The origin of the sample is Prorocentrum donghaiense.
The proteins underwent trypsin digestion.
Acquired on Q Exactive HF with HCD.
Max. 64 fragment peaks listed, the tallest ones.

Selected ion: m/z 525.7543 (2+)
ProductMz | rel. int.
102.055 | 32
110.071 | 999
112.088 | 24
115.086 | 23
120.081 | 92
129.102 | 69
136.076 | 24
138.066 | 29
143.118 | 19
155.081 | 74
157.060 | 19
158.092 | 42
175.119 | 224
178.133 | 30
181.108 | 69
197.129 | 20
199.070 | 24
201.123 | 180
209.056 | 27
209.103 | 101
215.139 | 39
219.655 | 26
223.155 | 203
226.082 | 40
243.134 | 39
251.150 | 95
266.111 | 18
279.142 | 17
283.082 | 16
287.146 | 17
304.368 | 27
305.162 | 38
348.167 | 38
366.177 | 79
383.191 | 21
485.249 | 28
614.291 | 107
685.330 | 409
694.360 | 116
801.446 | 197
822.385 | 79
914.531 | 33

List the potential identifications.
DIHAEYFR, 98%

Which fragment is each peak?
y1 175.119, y3 485.249, y4 614.291, y5 685.330, y6 822.385, b3 366.177, y1-NH3 158.092, y2-NH3 305.162, b3-H2O 348.167, a2 201.123, internal HA-CO 181.108, internal HA 209.103, internal IH-CO 223.155, internal IH 251.150, imm(E) 102.055, imm(H) 110.071, imm(R-NH3) 112.088, imm(F) 120.081, imm(Y) 136.076

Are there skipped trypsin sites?
Zero.